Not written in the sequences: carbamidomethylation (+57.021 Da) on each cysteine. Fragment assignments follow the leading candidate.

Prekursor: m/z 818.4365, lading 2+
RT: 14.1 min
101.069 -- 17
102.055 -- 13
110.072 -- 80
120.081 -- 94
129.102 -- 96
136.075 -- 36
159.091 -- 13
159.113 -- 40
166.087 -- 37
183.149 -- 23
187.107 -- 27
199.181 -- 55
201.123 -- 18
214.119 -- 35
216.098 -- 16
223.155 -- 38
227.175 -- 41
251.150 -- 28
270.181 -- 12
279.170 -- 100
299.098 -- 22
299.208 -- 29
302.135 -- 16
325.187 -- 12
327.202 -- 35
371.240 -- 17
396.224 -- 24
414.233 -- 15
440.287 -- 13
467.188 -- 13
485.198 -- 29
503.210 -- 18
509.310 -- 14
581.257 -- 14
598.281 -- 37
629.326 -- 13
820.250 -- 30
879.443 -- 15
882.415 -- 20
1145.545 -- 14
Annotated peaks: y1 166.087, y2 279.170, b2 187.107, b3 302.135, b5 503.210, b12 1145.545, b5-H2O 485.198, b6-H2O 598.281, a2 159.113, internal-GGV 214.119, internal-GVI 270.181, internal-IGGV 327.202, imm. Q 101.069, imm. F 120.081
Top hit: SVDNSISQSIGGVILF
Conf.: very likely, 90%
Molecular formula: C72H118N18O25
Calculated mass: 1634.8516 Da
Intensity explained: 42%
Bond coverage: 6 of 15
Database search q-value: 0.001
Protein match: Fructose-bisphosphate aldolase B (Aldob, Q91Y97)
Taxon: Mus musculus
Observed mass: 1634.858 Da

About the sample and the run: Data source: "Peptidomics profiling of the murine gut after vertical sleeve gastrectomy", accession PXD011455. The sample was taken from Mus musculus. Experimental condition: extract: 80% acetonitrile supernatant, HLB solid phase extraction, reduced and alkylated peptides. A protease was not used on the sample before the peptides were measured. What were the spectra measured on? Q Exactive.